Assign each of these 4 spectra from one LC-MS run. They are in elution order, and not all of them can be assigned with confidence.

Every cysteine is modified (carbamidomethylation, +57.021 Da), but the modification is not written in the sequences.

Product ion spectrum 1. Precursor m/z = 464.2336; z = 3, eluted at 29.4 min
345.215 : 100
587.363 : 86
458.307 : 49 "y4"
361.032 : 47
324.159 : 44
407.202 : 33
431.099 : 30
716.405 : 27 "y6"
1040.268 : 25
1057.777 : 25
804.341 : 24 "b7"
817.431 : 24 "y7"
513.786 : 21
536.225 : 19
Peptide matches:
  YSPPETEEIAVR, 0.90

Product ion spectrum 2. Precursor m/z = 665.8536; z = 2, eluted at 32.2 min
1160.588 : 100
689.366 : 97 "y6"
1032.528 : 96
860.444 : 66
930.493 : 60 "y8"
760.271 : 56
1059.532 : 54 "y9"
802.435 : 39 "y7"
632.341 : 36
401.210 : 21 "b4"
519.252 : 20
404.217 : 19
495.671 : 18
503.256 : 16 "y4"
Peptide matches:
  SALEQISVDVNR, 0.90

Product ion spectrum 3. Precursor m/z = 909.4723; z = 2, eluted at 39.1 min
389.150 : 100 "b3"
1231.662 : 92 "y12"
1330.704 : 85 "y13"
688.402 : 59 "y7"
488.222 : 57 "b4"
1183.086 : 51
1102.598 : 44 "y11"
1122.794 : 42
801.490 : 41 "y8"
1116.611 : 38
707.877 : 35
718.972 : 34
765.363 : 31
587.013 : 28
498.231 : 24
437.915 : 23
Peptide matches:
  DCLVVEDSVIGLQAATK, 0.90

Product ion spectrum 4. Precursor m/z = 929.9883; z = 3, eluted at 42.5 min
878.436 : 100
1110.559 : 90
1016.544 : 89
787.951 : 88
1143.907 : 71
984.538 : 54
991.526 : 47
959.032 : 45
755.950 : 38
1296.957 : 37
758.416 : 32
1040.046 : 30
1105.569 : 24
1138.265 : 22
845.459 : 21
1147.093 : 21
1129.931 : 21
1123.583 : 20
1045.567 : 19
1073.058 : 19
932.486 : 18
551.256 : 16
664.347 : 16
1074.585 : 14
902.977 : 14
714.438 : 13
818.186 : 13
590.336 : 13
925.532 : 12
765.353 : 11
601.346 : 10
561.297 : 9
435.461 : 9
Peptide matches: none found

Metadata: This one is from Arabidopsis thaliana. Recorded for this sample: strain: Col-0; time: 2.5 weeks growth; medium: soil, 16 hour photoperiod. The protease here was trypsin. Which instrument? Q Exactive.